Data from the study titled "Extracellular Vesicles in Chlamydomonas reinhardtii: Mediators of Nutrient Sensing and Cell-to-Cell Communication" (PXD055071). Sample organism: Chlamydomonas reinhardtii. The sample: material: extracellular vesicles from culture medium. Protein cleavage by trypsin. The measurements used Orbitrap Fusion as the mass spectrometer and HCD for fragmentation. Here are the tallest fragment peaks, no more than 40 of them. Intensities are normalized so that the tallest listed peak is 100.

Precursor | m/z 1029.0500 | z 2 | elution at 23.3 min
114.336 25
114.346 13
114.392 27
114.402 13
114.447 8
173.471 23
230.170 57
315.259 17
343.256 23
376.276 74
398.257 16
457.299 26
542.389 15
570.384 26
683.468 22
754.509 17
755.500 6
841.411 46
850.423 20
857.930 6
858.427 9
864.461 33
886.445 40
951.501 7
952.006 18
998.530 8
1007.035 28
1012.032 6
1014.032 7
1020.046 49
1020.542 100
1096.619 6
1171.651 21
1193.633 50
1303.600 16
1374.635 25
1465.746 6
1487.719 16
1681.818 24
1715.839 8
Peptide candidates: {"(tmt)-INILASNTDSANTDK(tmt) and a sodium ion in place of a proton (+21.982 Da), position not fixed by the fragments": "90%"}
Precursor neutral mass: 2056.085 Da
Fragment ions:
114.336 25 unassigned
114.346 13 unassigned
114.392 27 unassigned
114.402 13 unassigned
114.447 8 unassigned
173.471 23 unassigned
230.170 57 tag ion
315.259 17 a1
343.256 23 b1
376.276 74 y1
398.257 16 unassigned
457.299 26 b2
542.389 15 a3
570.384 26 b3
683.468 22 b4
754.509 17 b5
755.500 6 unassigned
841.411 46 unassigned
850.423 20 unassigned
857.930 6 y14++
858.427 9 y14++ isotope
864.461 33 y6
886.445 40 unassigned
951.501 7 unassigned
952.006 18 unassigned
998.530 8 unassigned
1007.035 28 unassigned
1012.032 6 unassigned
1014.032 7 unassigned
1020.046 49 precursor-H2O++
1020.542 100 precursor-NH3++
1096.619 6 unassigned
1171.651 21 unassigned
1193.633 50 b9
1303.600 16 y10
1374.635 25 y11
1465.746 6 b12
1487.719 16 y12
1681.818 24 b14
1715.839 8 unassigned